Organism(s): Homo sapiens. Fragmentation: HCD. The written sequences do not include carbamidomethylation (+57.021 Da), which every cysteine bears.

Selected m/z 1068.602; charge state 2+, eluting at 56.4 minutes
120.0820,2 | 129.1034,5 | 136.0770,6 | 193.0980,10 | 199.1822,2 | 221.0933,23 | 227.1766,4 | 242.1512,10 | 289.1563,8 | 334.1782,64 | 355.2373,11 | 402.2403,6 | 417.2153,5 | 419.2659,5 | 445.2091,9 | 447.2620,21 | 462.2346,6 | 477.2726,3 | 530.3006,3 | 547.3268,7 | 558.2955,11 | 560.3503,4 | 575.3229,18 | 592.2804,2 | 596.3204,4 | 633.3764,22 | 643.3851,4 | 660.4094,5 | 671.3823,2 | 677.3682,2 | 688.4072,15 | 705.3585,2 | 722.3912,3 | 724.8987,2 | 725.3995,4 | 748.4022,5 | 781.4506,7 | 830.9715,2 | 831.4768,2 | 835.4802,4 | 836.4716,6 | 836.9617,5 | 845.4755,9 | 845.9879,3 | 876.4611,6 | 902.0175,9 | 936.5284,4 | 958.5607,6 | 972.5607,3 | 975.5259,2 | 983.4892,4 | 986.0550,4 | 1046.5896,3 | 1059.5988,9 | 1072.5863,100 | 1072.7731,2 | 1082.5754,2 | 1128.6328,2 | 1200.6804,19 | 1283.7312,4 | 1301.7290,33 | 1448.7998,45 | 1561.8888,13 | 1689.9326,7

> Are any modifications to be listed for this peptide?
Negative.

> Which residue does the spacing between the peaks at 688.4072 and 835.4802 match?
Gap 147.0730: phenylalanine (F), residue mass 147.0684.

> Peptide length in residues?
The peptide is 18 residues long.

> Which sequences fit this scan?
GYLLQIFTKPVQDRPTLF - 0.99

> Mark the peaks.
477.2726 → y4
633.3764 → y5
748.4022 → y6
876.4611 → y7
975.5259 → y8
1072.5863 → y9
1200.6804 → y10
1301.7290 → y11
1448.7998 → y12
724.8987 → y12²⁺
1561.8888 → y13
781.4506 → y13²⁺
1689.9326 → y14
845.4755 → y14²⁺
902.0175 → y15²⁺
958.5607 → y16²⁺
221.0933 → b2
334.1782 → b3
447.2620 → b4
575.3229 → b5
688.4072 → b6
835.4802 → b7
936.5284 → b8
986.0550 → b17²⁺
836.4716 → y14-H2O²⁺
836.9617 → y14-NH3²⁺
558.2955 → b5-NH3
671.3823 → b6-NH3
193.0980 → a2
419.2659 → a4
547.3268 → a5
660.4094 → a6
1059.5988 → p-H2O²⁺
199.1822 → internal LL-CO
227.1766 → internal LL
242.1512 → internal LQ
355.2373 → internal LLQ
596.3204 → internal PVQDR
120.0820 → Imm-F
136.0770 → Imm-Y

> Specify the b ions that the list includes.
b2, b3, b4, b5, b6, b7, b8 and b17.

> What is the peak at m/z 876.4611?
m/z: 876.4611 | Ion: y7 | Description: the last 7 residues (QDRPTLF), charge 1+

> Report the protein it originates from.
4-hydroxyphenylpyruvate dioxygenase (HPD, P32754), residues 330 to 347.